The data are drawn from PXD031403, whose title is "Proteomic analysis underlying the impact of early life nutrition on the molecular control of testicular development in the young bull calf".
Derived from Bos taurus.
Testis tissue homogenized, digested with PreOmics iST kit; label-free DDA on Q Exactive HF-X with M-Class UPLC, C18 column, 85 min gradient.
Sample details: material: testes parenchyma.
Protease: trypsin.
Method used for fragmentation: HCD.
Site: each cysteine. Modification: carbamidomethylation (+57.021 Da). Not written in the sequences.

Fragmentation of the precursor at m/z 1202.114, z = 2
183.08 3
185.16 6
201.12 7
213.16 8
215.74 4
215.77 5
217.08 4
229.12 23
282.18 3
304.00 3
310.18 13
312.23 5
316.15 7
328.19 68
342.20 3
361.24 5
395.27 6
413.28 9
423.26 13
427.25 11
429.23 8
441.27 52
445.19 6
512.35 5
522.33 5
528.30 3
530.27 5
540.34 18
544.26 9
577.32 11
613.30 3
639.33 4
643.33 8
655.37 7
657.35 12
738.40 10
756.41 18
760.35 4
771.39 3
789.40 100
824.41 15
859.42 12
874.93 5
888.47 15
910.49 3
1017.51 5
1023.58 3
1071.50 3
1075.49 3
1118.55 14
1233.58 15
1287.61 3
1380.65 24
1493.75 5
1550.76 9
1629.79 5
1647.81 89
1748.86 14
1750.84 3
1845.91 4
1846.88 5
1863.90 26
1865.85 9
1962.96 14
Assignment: EVVIVDTPGLFDTEVPDSETLK
Chance of being right: 99%
Competing matches: none in contention
PTMs: none; Elemental formula: C107H171N23O39; Theoretical neutral mass: 2402.2105 Da; Neutral mass: 2402.213 Da
Assignments:
mz,ion
185.16,int(VI-CO)
201.12,a2
213.16,int(VI)
217.08,int(DT)
229.12,b2
310.18,b3-H2O
312.23,int(VVI)
316.15,int(VDT)
328.19,b3
361.24,y3
413.28,a4
423.26,b4-H2O
427.25,int(VIVD)
429.23,int(IVDT)
441.27,b4
445.19,int(DTEV)
512.35,a5
522.33,b5-H2O
540.34,b5
577.32,y5
655.37,b6
738.40,b7-H2O
756.41,b7
771.39,y7-H2O
789.40,y7
824.41,y15²⁺
874.93,y16²⁺
888.47,y8
910.49,b9
1017.51,y9
1023.58,b10
1118.55,y10
1233.58,y11
1380.65,y12
1493.75,y13
1550.76,y14
1629.79,y15-H2O
1647.81,y15
1748.86,y16
1846.88,y17-NH3
1863.90,y17
1962.96,y18